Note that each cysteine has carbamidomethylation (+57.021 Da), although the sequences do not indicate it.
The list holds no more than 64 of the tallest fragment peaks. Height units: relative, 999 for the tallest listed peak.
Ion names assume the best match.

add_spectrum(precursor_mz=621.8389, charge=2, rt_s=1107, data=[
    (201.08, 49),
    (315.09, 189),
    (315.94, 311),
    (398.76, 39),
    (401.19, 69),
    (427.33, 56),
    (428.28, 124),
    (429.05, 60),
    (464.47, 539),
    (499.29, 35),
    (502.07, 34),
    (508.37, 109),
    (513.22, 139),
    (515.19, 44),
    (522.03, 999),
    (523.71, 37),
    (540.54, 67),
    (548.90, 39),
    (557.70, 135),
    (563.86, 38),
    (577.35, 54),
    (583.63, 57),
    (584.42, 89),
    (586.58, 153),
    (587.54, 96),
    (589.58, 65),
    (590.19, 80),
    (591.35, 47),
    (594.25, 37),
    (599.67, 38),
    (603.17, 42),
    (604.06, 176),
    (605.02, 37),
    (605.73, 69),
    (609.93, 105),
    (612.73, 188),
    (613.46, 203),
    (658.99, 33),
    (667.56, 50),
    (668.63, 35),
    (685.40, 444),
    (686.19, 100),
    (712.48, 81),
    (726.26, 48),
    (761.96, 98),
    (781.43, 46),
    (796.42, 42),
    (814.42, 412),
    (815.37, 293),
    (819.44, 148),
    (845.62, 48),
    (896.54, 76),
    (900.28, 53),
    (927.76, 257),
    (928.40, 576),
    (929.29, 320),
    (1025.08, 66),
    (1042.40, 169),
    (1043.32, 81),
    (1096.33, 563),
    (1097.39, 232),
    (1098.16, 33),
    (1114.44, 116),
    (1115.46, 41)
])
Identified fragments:
ion	m/z
y3 +PAK	315.09
y4 +L	428.28
y5 +R	584.42
y6 +T	685.40
y7 +E	814.42
y8 2+ +L	464.47
y9 +D	1042.40
y9 2+	522.03
y10 2+ +E	586.58
b3 +AED	315.94
b8	928.40
b10 +PA	1096.33
y7-H2O	796.42
a4	401.19
precursor-H2O 2+	612.73
b8 13C	929.29
y9 13C	1043.32
b10 13C	1097.39
Matches:
* AEDLETRLPAK (99%)
Calculated mass: 1241.6616 Da
Precursor error: +1.4 ppm
Share of listed intensity explained: 60%
Cleavages seen: 9 of 10
Species: Trichococcus patagoniensis
Order not fixed by the main ion series: P9-A10

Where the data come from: Organism: Trichococcus patagoniensis. Recorded for this sample: strain: DSM 18806T; material: cells; treatment: growth at 30 °C; extract: French press lysate, in-gel tryptic digest; fraction: gel slice d. Digestion was done with trypsin. Which instrument and fragmentation? LTQ Orbitrap and CID. Low-resolution MS/MS; allow 0.5 m/z on fragment masses.